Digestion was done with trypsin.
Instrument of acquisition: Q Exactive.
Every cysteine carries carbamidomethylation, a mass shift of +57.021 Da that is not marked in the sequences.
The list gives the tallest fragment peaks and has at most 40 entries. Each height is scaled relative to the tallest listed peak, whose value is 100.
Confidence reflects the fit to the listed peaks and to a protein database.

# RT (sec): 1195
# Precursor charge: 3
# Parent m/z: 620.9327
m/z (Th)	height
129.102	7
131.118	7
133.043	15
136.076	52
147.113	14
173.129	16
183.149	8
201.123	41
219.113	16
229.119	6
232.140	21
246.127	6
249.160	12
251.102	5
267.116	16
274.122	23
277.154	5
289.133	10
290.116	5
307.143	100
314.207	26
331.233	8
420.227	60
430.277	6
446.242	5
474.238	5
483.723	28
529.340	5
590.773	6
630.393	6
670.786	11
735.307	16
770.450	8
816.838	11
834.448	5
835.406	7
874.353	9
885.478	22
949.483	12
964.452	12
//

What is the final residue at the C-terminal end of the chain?
Arginine (R)

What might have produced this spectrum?
LDYECVDGYENRDGR (near certain, 99%)

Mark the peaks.
ion	m/z
immonium C(cam)	133.043
immonium Y	136.076
a2	201.123
b2	229.119
y2	232.140
y8++	483.723
y10++	590.773
y11++	670.786
y12++	735.307
y13++	816.838
y14++	874.353